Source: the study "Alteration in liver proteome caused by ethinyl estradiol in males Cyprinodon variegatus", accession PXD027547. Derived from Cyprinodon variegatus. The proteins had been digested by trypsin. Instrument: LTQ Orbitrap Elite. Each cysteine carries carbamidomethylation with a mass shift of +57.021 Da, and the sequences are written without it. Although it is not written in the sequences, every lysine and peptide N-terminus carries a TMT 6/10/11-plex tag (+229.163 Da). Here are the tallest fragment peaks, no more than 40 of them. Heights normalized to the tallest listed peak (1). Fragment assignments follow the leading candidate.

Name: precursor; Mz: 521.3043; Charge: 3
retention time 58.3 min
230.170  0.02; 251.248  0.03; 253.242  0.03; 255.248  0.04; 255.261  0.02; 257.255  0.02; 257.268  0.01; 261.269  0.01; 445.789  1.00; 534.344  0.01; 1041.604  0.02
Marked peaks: 230.170: intact tag, 534.344: y3
Call: SDRPELTSAK
Assignment confidence: 60%
Precursor neutral mass: 1560.891 Da